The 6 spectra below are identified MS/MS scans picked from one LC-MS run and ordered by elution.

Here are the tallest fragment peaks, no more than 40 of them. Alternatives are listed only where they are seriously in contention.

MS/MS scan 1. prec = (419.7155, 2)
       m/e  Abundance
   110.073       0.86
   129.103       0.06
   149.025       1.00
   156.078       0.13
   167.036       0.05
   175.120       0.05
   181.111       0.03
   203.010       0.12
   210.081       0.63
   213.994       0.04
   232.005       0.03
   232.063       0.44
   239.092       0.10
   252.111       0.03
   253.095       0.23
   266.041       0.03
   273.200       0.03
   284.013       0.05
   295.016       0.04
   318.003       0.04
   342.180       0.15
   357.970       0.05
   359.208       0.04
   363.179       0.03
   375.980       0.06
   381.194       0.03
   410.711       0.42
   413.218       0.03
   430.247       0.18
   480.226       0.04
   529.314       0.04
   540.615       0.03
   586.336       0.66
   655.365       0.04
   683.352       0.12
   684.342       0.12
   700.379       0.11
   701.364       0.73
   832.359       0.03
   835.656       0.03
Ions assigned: 175.120 = y1; 359.208 = y3; 430.247 = y4; 529.314 = y5; 586.336 = y6; 701.364 = y7; 253.095 = b2; 480.226 = b5; 342.180 = y3-17; 413.218 = y4-17; 683.352 = y7-18; 684.342 = y7-17; 410.711 = precursor-18^2+; 110.073 = immonium H
Candidate: HN(+0.98)GVAPSR [confident]

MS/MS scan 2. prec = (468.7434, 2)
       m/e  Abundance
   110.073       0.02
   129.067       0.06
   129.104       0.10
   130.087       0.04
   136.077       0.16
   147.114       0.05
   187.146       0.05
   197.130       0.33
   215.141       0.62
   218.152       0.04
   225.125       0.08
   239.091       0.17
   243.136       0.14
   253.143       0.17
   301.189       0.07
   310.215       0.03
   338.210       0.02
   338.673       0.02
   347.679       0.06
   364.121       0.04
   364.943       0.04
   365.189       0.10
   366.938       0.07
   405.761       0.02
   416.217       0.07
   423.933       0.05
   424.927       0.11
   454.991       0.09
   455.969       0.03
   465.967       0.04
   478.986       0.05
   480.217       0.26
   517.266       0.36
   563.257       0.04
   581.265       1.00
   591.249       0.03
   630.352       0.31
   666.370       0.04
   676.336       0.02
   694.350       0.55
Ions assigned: 147.114 = y1; 218.152 = y2; 365.189 = y3; 480.217 = y4; 581.265 = y5; 694.350 = y6; 347.679 = y6^2+; 243.136 = b2; 129.104 = y1-18; 130.087 = y1-17; 301.189 = y3-64; 416.217 = y4-64; 517.266 = y5-64; 563.257 = y5-18; 630.352 = y6-64; 676.336 = y6-18; 338.673 = y6-18^2+; 225.125 = b2-18; 338.210 = b3-18; 215.141 = a2; 364.121 = internal TDM(+15.99)
Candidate: EIITDM(+15.99)AK [confident]

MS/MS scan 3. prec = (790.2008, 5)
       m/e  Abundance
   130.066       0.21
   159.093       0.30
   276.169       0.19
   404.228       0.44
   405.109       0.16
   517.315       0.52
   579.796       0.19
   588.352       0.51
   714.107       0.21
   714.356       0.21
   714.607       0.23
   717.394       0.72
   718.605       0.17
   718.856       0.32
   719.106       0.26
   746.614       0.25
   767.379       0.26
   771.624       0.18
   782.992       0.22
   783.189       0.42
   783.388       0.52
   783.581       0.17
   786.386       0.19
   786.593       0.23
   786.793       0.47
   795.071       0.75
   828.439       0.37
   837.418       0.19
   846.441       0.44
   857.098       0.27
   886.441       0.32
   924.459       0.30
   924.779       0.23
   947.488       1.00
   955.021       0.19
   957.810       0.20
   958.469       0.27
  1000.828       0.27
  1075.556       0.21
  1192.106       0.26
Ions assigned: 276.169 = y2; 404.228 = y3; 517.315 = y4; 588.352 = y5; 717.394 = y6; 846.441 = y7; 947.488 = y8; 1075.556 = y9; 828.439 = y7-18; 579.796 = y10-18^2+; 786.593 = precursor-18^5+; 786.793 = precursor-17^5+; 159.093 = immonium W
Candidate: (+42.01)-TKKRKKEIEESKEPGVEDTEWSNTQTEEAIQTR [probable]

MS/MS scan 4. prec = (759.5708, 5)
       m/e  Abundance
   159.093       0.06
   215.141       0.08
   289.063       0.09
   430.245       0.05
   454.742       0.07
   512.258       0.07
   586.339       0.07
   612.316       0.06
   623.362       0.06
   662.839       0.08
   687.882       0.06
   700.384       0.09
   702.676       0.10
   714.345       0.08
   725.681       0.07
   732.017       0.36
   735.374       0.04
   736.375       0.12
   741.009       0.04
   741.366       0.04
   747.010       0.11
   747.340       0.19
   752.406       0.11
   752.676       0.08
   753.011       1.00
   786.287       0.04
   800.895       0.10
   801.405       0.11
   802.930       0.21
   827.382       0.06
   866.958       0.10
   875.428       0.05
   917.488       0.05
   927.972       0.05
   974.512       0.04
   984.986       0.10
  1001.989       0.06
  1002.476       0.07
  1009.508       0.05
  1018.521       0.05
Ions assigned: 430.245 = y4; 586.339 = y6; 700.384 = y7; 454.742 = y9^2+; 512.258 = y10^2+; 612.316 = y12^2+; 662.839 = y13^2+; 736.375 = y14^2+; 800.895 = y15^2+; 732.017 = b18^3+; 927.972 = y18-17^2+; 984.986 = y19-18^2+
Candidate: (+43.01)-GVHKEYKEDPKRC(+57.02)HDGTIEFTSIDAHNGVAPSR [probable]

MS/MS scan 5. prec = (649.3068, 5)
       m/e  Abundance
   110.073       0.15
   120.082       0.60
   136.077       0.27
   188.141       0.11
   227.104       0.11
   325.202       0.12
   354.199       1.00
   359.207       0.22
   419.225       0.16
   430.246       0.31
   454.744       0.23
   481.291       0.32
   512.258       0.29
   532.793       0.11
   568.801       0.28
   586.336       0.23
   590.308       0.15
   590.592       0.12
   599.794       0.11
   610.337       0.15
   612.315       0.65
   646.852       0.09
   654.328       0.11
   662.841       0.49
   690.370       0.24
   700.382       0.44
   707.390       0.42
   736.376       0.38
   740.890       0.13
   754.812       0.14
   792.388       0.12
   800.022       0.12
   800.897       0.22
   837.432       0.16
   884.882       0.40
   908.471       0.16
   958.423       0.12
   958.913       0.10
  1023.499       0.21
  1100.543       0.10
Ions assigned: 359.207 = y3; 430.246 = y4; 586.336 = y6; 700.382 = y7; 837.432 = y8; 419.225 = y8^2+; 908.471 = y9; 454.744 = y9^2+; 1023.499 = y10; 512.258 = y10^2+; 568.801 = y11^2+; 612.315 = y12^2+; 662.841 = y13^2+; 736.376 = y14^2+; 800.897 = y15^2+; 654.328 = y13-17^2+; 792.388 = y15-17^2+; 110.073 = immonium H; 120.082 = immonium F; 136.077 = immonium Y
Candidate: (+42.01)-YKEDPKRC(+57.02)HDGTIEFTSIDAHNGVAPSR [probable]

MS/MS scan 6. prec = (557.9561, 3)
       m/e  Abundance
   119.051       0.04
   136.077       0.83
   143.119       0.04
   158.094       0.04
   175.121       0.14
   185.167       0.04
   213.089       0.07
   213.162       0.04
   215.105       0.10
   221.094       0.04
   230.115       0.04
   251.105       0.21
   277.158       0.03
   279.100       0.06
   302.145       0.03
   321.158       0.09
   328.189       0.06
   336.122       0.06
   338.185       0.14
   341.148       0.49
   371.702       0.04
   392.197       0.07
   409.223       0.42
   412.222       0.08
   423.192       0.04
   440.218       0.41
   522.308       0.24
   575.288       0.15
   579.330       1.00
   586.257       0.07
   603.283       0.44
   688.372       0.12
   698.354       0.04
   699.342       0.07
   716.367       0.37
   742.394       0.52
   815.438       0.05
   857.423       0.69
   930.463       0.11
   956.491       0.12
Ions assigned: 175.121 = y1; 338.185 = y2; 409.223 = y3; 522.308 = y4; 579.330 = y5; 742.394 = y6; 371.702 = y6^2+; 857.423 = y7; 956.491 = y8; 213.089 = b2; 341.148 = b3; 440.218 = b4; 603.283 = b5; 716.367 = b6; 815.438 = b7; 930.463 = b8; 158.094 = y1-17; 321.158 = y2-17; 392.197 = y3-17; 423.192 = b4-17; 586.257 = b5-17; 698.354 = b6-18; 699.342 = b6-17; 412.222 = a4; 575.288 = a5; 688.372 = a6; 185.167 = internal LV-28; 213.162 = internal LV; 215.105 = internal VD; 221.094 = internal YG; 251.105 = internal DY-28; 277.158 = internal YL; 279.100 = internal DY; 328.189 = internal LVD; 336.122 = internal DYG; 136.077 = immonium Y
Candidate: PDQVYLVDYGLAYR [confident]

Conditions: Taxon: Homo sapiens. Tandem mass spectra were obtained by HCD.